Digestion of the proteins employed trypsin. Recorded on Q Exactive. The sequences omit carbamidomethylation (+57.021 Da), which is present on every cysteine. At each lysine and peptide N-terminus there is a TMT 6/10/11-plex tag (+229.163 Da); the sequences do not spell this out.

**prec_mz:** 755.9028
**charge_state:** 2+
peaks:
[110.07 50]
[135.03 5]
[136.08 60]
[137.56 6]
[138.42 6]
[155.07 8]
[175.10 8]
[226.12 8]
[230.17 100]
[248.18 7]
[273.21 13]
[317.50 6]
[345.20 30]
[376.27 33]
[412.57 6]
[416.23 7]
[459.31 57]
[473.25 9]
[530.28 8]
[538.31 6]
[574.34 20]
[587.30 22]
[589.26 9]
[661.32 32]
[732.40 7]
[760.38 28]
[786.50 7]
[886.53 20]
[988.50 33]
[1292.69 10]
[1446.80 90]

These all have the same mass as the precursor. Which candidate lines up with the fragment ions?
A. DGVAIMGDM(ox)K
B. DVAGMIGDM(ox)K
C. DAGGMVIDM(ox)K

Option C.

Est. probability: 0.99
Ions assigned:
230.17	cleaved tag
345.20	b1
376.27	y1
416.23	b2
459.31	y2-CH4SO
473.25	b3
530.28	b4
574.34	y3-CH4SO
661.32	b5
760.38	b6
786.50	y5-CH4SO
988.50	b8